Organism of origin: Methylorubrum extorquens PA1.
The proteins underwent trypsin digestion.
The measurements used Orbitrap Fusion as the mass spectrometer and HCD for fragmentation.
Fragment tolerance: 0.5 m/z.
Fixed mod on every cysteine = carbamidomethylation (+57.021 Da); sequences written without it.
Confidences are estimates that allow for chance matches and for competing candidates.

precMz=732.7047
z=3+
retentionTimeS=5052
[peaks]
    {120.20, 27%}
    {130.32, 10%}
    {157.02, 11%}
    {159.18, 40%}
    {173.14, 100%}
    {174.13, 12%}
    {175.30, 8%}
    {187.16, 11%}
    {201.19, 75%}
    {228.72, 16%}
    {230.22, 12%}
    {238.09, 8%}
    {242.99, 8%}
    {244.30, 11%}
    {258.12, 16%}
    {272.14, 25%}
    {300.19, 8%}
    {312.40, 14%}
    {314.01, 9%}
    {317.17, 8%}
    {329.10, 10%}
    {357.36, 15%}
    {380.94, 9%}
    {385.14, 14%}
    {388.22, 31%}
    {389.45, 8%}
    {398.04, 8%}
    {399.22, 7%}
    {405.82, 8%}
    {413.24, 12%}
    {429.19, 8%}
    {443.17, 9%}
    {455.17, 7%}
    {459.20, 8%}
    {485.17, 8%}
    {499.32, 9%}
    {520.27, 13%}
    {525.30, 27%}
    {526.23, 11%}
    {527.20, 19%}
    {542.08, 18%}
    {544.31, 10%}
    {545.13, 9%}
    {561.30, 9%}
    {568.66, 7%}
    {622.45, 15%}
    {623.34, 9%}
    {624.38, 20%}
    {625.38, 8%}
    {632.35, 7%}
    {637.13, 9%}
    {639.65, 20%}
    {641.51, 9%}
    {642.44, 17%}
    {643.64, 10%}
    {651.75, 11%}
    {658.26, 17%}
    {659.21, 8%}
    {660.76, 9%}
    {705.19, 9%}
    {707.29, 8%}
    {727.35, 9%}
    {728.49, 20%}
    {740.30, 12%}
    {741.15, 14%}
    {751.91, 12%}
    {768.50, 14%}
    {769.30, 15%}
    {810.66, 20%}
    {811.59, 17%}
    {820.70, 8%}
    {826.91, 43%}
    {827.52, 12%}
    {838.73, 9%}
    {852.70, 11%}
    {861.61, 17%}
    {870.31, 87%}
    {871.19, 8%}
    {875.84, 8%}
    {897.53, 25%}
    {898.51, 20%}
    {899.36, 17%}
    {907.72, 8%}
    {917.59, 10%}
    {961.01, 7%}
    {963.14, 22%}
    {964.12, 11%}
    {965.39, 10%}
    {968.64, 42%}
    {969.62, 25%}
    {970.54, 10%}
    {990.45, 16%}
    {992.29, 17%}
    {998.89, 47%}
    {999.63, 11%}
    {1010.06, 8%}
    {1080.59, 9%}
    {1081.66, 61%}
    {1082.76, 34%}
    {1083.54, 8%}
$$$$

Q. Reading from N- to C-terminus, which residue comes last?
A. Arginine, i.e. R.

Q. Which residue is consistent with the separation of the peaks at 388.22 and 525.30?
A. Gap: 137.08 | Match: histidine (H) | Residue mass: 137.06

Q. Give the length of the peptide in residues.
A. Residue count: 21.

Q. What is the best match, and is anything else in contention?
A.
- TVAWSGDANNVLASWVHAAAR, probability 0.99

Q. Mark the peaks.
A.
159.18 → imm. W
173.14 → a2
201.19 → b2
272.14 → b3
300.19 → y3-NH3
317.17 → y3
388.22 → y4
405.82 → y7^2
525.30 → y5
526.23 → y5 M+1
624.38 → y6
625.38 → y6 M+1
705.19 → y13^2
826.91 → y16^2
870.31 → y17^2
897.53 → y8
963.14 → y18^2
968.64 → y9
969.62 → y9 M+1
998.89 → y19^2
1081.66 → y10
1082.76 → y10 M+1

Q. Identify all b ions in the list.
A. b2 and b3.

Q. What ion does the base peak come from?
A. Assignment for m/z 173.14: a2, i.e. the first 2 residues (TV), charge 1+, minus CO.

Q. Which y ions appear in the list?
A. y3, y4, y5, y6, y7, y8, y9, y10, y13, y16, y17, y18 and y19.

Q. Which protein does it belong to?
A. Ornithine carbamoyltransferase (argF, A0AAX3WCY3), residues 164 to 184 (other genes whose proteins hold it: 1).